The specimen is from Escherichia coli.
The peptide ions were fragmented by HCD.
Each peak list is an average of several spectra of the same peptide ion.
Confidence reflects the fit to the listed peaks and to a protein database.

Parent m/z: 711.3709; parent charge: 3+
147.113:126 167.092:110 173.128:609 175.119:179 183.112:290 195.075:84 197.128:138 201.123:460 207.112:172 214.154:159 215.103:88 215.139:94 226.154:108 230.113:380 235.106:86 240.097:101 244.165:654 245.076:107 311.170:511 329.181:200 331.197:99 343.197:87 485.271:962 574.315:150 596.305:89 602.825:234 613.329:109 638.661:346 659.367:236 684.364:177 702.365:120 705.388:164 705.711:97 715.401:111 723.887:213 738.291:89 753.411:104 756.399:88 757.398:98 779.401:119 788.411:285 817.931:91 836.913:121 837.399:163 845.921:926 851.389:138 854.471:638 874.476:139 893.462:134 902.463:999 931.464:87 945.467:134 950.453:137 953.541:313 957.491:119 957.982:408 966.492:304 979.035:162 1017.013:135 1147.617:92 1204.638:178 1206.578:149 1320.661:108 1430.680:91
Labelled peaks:
147.113,y1+ +K
244.165,y2+ +P
331.197,y3+ +S
485.271,y5+ +PG
613.329,y6+ +Q
684.364,y7+ +A
854.471,y9+ +GL
953.541,y10+ +V
1147.617,y11+ +H[+57.0215]
574.315,y11++
1204.638,y12+ +G
602.825,y12++
659.367,y13++ +L
723.887,y14++ +E
788.411,y15++ +E
845.921,y16++ +D
902.463,y17++ +L
966.492,y18++ +Q
1017.013,y19++ +T
201.123,b2+ +VT
329.181,b3+ +Q
226.154,y2-H2O+
596.305,y6-NH3+
779.401,y15-H2O++
836.913,y16-H2O++
893.462,y17-H2O++
957.491,y18-H2O++
957.982,y18-NH3++
183.112,b2-H2O+
311.170,b3-H2O+
173.128,a2+
230.113,internal TQ
245.076,internal DE
343.197,internal TQL
Likeliest peptide: VTQLDEELGH[+57.0215]VGLAQPGSPK - very high
Modified residues: carbamidomethylation on H10 | Chemical formula: C92H150N26O32 | Bonds covered: 17 of 19 | Organism: Escherichia coli | Residues whose order the peaks leave open: G12-L13, P16-G17